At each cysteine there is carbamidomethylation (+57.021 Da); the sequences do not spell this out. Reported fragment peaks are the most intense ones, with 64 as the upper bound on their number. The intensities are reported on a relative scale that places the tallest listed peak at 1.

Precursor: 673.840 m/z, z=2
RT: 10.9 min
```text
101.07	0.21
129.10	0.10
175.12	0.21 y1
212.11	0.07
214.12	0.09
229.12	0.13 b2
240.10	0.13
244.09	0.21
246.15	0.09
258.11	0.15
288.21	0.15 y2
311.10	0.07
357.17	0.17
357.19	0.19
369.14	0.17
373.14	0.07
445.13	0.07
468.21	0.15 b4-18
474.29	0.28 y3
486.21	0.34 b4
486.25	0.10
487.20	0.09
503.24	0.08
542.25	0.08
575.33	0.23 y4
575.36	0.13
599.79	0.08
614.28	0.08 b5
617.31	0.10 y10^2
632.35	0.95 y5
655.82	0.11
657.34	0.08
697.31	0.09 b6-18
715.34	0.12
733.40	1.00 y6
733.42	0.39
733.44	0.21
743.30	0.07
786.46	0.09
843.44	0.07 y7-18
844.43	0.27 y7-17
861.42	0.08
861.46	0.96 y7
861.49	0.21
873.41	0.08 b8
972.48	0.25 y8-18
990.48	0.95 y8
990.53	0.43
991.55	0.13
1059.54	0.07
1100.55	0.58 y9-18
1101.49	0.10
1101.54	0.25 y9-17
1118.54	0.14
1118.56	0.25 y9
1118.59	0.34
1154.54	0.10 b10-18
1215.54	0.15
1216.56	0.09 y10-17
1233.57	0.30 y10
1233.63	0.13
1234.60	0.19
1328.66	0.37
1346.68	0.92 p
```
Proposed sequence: IDQEQTGTWLR [99%]
Formula: C58H91N17O20 | Theoretical neutral mass: 1345.6626 Da | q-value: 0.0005 | Measured neutral mass: 1345.665 Da | Residues the ladder does not order: none

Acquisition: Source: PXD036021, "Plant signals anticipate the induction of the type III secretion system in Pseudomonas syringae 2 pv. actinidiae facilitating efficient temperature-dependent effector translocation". The sample analysed here came from Pseudomonas syringae. Protease used: trypsin. The mass spectrometer used for acquisition was TripleTOF 5600.